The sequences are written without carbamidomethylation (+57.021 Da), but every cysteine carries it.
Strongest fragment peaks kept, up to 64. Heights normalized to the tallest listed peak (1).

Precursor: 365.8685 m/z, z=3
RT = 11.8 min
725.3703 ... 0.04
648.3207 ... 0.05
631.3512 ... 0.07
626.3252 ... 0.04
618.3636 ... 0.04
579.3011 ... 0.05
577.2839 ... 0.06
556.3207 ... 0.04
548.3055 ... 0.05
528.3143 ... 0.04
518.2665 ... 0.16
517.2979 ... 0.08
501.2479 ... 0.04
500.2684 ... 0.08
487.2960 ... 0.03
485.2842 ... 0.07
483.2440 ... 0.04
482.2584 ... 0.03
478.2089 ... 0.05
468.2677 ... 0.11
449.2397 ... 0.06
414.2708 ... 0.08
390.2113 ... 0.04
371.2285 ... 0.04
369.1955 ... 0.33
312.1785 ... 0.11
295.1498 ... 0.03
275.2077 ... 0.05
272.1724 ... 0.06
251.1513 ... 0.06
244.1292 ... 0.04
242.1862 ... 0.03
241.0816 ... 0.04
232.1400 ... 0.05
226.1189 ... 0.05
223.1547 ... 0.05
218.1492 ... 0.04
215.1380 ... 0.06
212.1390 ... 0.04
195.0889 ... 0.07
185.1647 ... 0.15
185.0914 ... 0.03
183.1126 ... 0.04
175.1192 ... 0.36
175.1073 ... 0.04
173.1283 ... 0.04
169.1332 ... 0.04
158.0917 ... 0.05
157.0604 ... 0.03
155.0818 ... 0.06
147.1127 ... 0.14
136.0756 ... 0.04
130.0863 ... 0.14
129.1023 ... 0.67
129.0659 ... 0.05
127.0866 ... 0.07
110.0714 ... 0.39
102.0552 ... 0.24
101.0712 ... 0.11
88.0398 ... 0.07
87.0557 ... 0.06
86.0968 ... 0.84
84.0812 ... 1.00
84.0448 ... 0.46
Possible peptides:
1. KLEEQVGHR (99%)
Chemical formula: C46H78N16O15
Precursor error: +0.4 ppm
Cleavages seen: 7 of 8
Protein match: protein kinase C (MEDL_68770, A0A8S3VQ86)
Protein positions: 795-803
Organism: Mytilus edulis
Order not fixed by the main ion series: K1-L2
Assignments:
- 84.0448: E-18 immonium
- 84.0812: K-17 immonium
- 86.0968: L/I immonium
- 101.0712: Q immonium
- 102.0552: E immonium
- 110.0714: H immonium
- 158.0917: y1-17
- 175.1192: y1
- 242.1862: b2
- 295.1498: y2-17
- 312.1785: y2
- 369.1955: y3
- 371.2285: b3
- 468.2677: y4
- 482.2584: b4-18
- 483.2440: b4-17
- 500.2684: b4
- 579.3011: y5-17
- 725.3703: y6

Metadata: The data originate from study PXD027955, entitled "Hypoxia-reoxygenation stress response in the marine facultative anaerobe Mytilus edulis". The sample was prepared from Mytilus edulis. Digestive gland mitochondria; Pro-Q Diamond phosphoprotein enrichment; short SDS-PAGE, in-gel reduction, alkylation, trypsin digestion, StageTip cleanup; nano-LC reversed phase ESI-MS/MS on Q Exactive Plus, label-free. Sample details: material: digestive gland mitochondria; extract: phosphoprotein enrichment; treatment: hypoxia-reoxygenation (10 min anoxia, 15 min reoxygenation). Protease used: trypsin.